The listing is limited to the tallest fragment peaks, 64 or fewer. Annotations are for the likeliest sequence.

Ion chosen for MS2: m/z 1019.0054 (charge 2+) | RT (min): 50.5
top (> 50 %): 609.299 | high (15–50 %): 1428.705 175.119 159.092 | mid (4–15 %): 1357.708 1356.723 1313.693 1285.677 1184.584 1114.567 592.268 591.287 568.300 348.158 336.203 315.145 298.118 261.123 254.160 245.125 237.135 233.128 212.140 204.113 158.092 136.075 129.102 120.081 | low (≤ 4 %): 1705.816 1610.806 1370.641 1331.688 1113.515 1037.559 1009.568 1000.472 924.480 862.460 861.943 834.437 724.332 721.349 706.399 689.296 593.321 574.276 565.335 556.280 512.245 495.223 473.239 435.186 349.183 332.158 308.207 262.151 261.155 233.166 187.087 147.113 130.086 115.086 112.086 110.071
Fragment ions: immonium R-NH3 (112.086); immonium F (120.081); immonium Y (136.075); y(1)-NH3 (158.092); immonium W (159.092); y(1) (175.119); int. PY-CO (233.128); y(2)-NH3 (245.125); int. PR (254.160); int. PY (261.123); y(2) (262.151); b(2)-NH3 (298.118); b(2) (315.145); y(3)-NH3 (332.158); int. PYS (348.158); y(3) (349.183); int. PYSS (435.186); y(4)-NH3 (495.223); y(4) (512.245); b(4) (568.300); y(5)-H2O (591.287); y(5)-NH3 (592.268); y(5) (609.299); y(6) (724.332); y(14)^2 (861.943); b(7) (924.480); a(8) (1009.568); b(8) (1037.559); y(9) (1113.515); a(10) (1285.677); b(10) (1313.693); y(11) (1370.641); b(11) (1428.705); y(14)-NH3 (1705.816)
ID: WQPRVWALFEDPYSSR
Est. probability: 99%
Lower-ranked matches: n/a
PTMs: none | Formula: C96H133N25O25 | Precursor mass error: +2.8 ppm | Explained intensity: 72%

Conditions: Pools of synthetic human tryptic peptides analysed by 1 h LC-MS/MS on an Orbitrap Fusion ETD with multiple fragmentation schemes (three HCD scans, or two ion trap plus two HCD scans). Conditions of this sample: run type: standard. Frag. method: HCD. Origin: chemical peptide synthesis.